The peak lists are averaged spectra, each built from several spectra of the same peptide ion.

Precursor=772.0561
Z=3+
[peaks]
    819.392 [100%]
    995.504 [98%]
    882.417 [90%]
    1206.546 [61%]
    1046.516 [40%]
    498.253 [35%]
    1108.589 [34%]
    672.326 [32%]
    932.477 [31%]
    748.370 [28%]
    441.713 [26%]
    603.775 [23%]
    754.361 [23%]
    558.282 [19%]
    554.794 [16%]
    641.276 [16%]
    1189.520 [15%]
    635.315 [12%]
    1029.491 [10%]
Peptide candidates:
  DTSIHSLQLIC[Carbamidomethyl]NLFNTFYK [near certain, 99%]
PTMs: carbamidomethylation on C11
Monoisotopic mass: 2313.1464 Da
Intensity explained: 98%
Bond coverage: 10 of 18
Identified fragments:
819.392  y6
995.504  b9
882.417  b8
1206.546  y9
1046.516  y8
498.253  b9²⁺
1108.589  b10
672.326  y5
932.477  y7
748.370  b13²⁺
441.713  b8²⁺
603.775  y9²⁺
754.361  b7
558.282  y4
554.794  b10²⁺
641.276  b6
1189.520  y9-NH3
1029.491  y8-NH3

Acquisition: The sample originates from Zea mays. The spectra were recorded with CID fragmentation.